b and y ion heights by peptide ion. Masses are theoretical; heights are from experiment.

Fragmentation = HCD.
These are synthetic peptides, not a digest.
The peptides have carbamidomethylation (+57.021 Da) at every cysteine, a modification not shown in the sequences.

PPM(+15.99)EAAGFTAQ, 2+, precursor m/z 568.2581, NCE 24
- mz 147.076 intens 100 y1
- mz 218.114 intens 40 y2
- mz 319.161 intens 10 y3
- mz 342.148 intens 2 b3
- mz 466.230 intens 2 y4
- mz 471.191 intens 5 b4
- mz 523.251 intens 2 y5
- mz 542.228 intens 6 b5
- mz 613.265 intens 9 b6
- mz 670.286 intens 7 b7
- mz 817.355 intens 22 b8
- mz 918.403 intens 29 b9
- mz 989.440 intens 43 b10

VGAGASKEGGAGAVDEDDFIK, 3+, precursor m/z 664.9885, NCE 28
- mz 147.113 intens 8 y1
- mz 157.097 intens 36 b2
- mz 228.134 intens 14 b3
- mz 260.197 intens 6 y2
- mz 285.156 intens 5 b4
- mz 356.193 intens 7 b5
- mz 407.265 intens 7 y3
- mz 443.225 intens 6 b6
- mz 471.736 intens 13 b12++
- mz 490.732 intens 9 y8++
- mz 507.254 intens 19 b13++
- mz 522.292 intens 8 y4
- mz 556.788 intens 2 b14++
- mz 614.302 intens 2 b15++
- mz 637.319 intens 12 y5
- mz 700.362 intens 2 b8
- mz 757.384 intens 4 b9
- mz 766.362 intens 23 y6
- mz 775.870 intens 7 y15++
- mz 814.405 intens 6 b10
- mz 819.386 intens 21 y16++
- mz 854.905 intens 14 y17++
- mz 881.389 intens 100 y7
- mz 883.416 intens 50 y18++
- mz 885.442 intens 11 b11
- mz 918.934 intens 40 y19++
- mz 942.464 intens 11 b12
- mz 947.445 intens 88 y20++
- mz 980.457 intens 41 y8
- mz 1013.501 intens 29 b13
- mz 1051.494 intens 6 y9
- mz 1108.516 intens 14 y10
- mz 1179.553 intens 2 y11
- mz 1236.574 intens 2 y12
- mz 1293.596 intens 6 y13
- mz 1422.638 intens 3 y14

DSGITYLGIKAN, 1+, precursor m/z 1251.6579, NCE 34
- mz 203.066 intens 2 b2
- mz 204.098 intens 3 y2
- mz 260.088 intens 12 b3
- mz 332.193 intens 100 y3
- mz 373.172 intens 25 b4
- mz 445.277 intens 19 y4
- mz 474.219 intens 44 b5
- mz 502.298 intens 56 y5
- mz 615.382 intens 26 y6
- mz 637.283 intens 38 b6
- mz 750.367 intens 19 b7
- mz 778.446 intens 13 y7
- mz 807.388 intens 42 b8
- mz 879.493 intens 10 y8
- mz 920.472 intens 10 b9
- mz 992.578 intens 1 y9
- mz 1048.567 intens 2 b10
- mz 1049.599 intens 2 y10
- mz 1119.604 intens 30 b11
- mz 1136.631 intens 5 y11

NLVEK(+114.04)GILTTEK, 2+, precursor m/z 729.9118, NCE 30
- mz 147.113 intens 26 y1
- mz 228.134 intens 81 b2
- mz 276.155 intens 6 y2
- mz 327.203 intens 45 b3
- mz 377.203 intens 24 y3
- mz 456.245 intens 7 b4
- mz 478.251 intens 36 y4
- mz 502.293 intens 11 y8++
- mz 566.814 intens 16 y9++
- mz 591.335 intens 35 y5
- mz 616.348 intens 54 y10++
- mz 672.890 intens 26 y11++
- mz 698.383 intens 10 b5
- mz 761.440 intens 83 y7
- mz 981.573 intens 7 b8
- mz 1003.578 intens 46 y8
- mz 1132.621 intens 100 y9
- mz 1231.689 intens 70 y10

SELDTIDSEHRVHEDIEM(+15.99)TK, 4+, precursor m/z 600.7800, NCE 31
- mz 147.113 intens 8 y1
- mz 217.082 intens 100 b2
- mz 248.160 intens 3 y2
- mz 330.166 intens 21 b3
- mz 445.193 intens 5 b4
- mz 509.729 intens 5 y8++
- mz 524.238 intens 4 y4
- mz 542.923 intens 10 y13+++
- mz 559.263 intens 3 y9++
- mz 581.265 intens 16 y14+++
- mz 618.960 intens 17 y15+++
- mz 637.323 intens 14 y5
- mz 652.642 intens 57 y16+++
- mz 690.985 intens 66 y17+++
- mz 705.843 intens 12 y11++
- mz 728.679 intens 89 y18+++
- mz 752.349 intens 5 y6
- mz 760.360 intens 4 b13++
- mz 770.365 intens 4 y12++
- mz 771.694 intens 4 y19+++
- mz 813.881 intens 25 y13++
- mz 871.394 intens 51 y14++
- mz 881.392 intens 9 y7
- mz 927.936 intens 20 y15++
- mz 978.460 intens 14 y16++
- mz 1035.974 intens 8 y17++

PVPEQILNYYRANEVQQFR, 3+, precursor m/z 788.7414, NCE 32
- mz 175.119 intens 5 y1
- mz 197.128 intens 22 b2
- mz 578.305 intens 1 y4
- mz 655.834 intens 4 y10++
- mz 677.373 intens 5 y5
- mz 737.365 intens 8 y11++
- mz 794.387 intens 22 y12++
- mz 850.929 intens 33 y13++
- mz 907.471 intens 25 y14++
- mz 971.500 intens 36 y15++
- mz 991.496 intens 1 y8
- mz 1036.021 intens 25 y16++
- mz 1084.548 intens 100 y17++

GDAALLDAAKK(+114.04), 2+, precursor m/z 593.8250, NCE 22
- mz 244.093 intens 18 b3
- mz 261.156 intens 13 y1
- mz 315.130 intens 37 b4
- mz 389.251 intens 11 y2
- mz 428.214 intens 54 b5
- mz 436.764 intens 3 y7++
- mz 460.288 intens 14 y3
- mz 472.282 intens 7 y8++
- mz 507.801 intens 10 y9++
- mz 531.325 intens 23 y4
- mz 541.298 intens 33 b6
- mz 565.314 intens 11 y10++
- mz 646.352 intens 88 y5
- mz 656.325 intens 8 b7
- mz 727.362 intens 6 b8
- mz 759.436 intens 100 y6
- mz 798.399 intens 9 b9
- mz 872.520 intens 43 y7
- mz 926.494 intens 4 b10
- mz 943.557 intens 8 y8

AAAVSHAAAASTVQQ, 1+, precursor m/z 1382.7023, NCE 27
- mz 275.135 intens 3 y2
- mz 537.278 intens 16 b6
- mz 608.315 intens 62 b7
- mz 679.352 intens 64 b8
- mz 750.389 intens 81 b9
- mz 775.394 intens 6 y8
- mz 821.426 intens 100 b10
- mz 846.432 intens 9 y9
- mz 908.458 intens 34 b11
- mz 983.490 intens 12 y10
- mz 1009.506 intens 21 b12
- mz 1070.522 intens 20 y11
- mz 1108.575 intens 62 b13
- mz 1169.591 intens 6 y12
- mz 1236.633 intens 84 b14
- mz 1240.628 intens 10 y13

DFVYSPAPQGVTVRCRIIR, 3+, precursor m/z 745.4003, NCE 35
- mz 175.119 intens 15 y1
- mz 263.103 intens 100 b2
- mz 288.203 intens 2 y2
- mz 362.171 intens 32 b3
- mz 401.287 intens 2 y3
- mz 525.234 intens 2 b4
- mz 615.367 intens 1 y10++
- mz 679.396 intens 1 y11++
- mz 727.922 intens 12 y12++
- mz 763.441 intens 4 y13++
- mz 811.967 intens 33 y14++
- mz 855.483 intens 22 y15++
- mz 937.015 intens 19 y16++
- mz 986.549 intens 4 y17++

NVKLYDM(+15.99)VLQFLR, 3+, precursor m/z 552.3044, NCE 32
- mz 175.119 intens 13 y1
- mz 288.203 intens 6 y2
- mz 338.711 intens 3 y5++
- mz 342.214 intens 6 b3
- mz 367.198 intens 5 b6++
- mz 435.271 intens 33 y3
- mz 440.715 intens 19 b7++
- mz 455.298 intens 6 b4
- mz 490.250 intens 2 b8++
- mz 563.330 intens 100 y4
- mz 618.361 intens 4 b5
- mz 676.414 intens 79 y5
- mz 733.388 intens 25 b6
- mz 775.482 intens 18 y6
- mz 880.423 intens 31 b7
- mz 979.492 intens 18 b8
- mz 1037.545 intens 1 y8
- mz 1092.576 intens 2 b9

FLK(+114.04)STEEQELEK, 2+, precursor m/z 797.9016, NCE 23
- mz 147.113 intens 7 y1
- mz 261.160 intens 7 b2
- mz 276.155 intens 9 y2
- mz 389.239 intens 6 y3
- mz 503.298 intens 57 b3
- mz 518.282 intens 6 y4
- mz 590.330 intens 9 b4
- mz 603.786 intens 4 b9++
- mz 646.341 intens 5 y5
- mz 667.825 intens 100 y10++
- mz 691.377 intens 5 b5
- mz 724.367 intens 16 y11++
- mz 724.849 intens 7 b11++
- mz 775.383 intens 14 y6
- mz 820.420 intens 6 b6
- mz 904.426 intens 14 y7
- mz 949.463 intens 4 b7
- mz 1005.474 intens 22 y8
- mz 1092.505 intens 90 y9
- mz 1206.564 intens 5 b9
- mz 1319.648 intens 10 b10
- mz 1334.643 intens 19 y10
- mz 1448.690 intens 8 b11

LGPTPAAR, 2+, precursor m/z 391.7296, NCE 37
- mz 171.113 intens 29 b2
- mz 175.119 intens 17 y1
- mz 207.627 intens 19 y4++
- mz 246.156 intens 4 y2
- mz 317.193 intens 11 y3
- mz 414.246 intens 100 y4
- mz 515.294 intens 16 y5
- mz 612.346 intens 10 y6
- mz 669.368 intens 21 y7